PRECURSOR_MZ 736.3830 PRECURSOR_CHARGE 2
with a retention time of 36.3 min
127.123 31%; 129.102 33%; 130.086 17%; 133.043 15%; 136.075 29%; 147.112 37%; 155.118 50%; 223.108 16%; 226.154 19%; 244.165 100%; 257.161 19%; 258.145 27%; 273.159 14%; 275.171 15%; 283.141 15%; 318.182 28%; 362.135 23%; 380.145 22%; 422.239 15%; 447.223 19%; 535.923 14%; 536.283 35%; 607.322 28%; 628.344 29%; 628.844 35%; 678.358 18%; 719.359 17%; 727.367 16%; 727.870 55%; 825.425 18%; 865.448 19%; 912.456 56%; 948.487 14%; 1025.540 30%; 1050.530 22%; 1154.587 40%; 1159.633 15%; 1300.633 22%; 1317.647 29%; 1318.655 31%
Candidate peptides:
  [+26.0157]-KYELSFAAGGFQK, probable, 90%
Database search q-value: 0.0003; From protein: chitinase (Fjoh_4757, A5FAK7)
Labelled peaks: a1 (127.123); y1-H2O (129.102); y1-NH3 (130.086); Y immonium (136.075); y1 (147.112); b1 (155.118); y2-H2O (257.161); y2-NH3 (258.145); y2 (275.171); b2 (318.182); y3 (422.239); b3 (447.223); y5 (536.283); y6 (607.322); y7 (678.358); p-NH3++ (727.870); y8 (825.425); b7 (865.448); y9 (912.456); y10 (1025.540); b10 (1050.530); y11 (1154.587); y12 (1317.647); y12 M+1 (1318.655)

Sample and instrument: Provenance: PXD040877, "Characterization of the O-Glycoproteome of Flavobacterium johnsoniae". The biological source of the sample is Flavobacterium johnsoniae UW101. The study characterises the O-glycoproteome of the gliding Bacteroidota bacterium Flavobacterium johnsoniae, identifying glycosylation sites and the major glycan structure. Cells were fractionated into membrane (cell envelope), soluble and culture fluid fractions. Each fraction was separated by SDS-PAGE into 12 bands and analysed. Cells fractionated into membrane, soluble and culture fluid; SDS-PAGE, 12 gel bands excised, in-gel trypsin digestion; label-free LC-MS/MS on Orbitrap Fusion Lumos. The sample: strain: UW101; extract: SDS-PAGE gel bands, trypsin digest. Protein digestion was performed with trypsin. The instrument used was Orbitrap Fusion Lumos.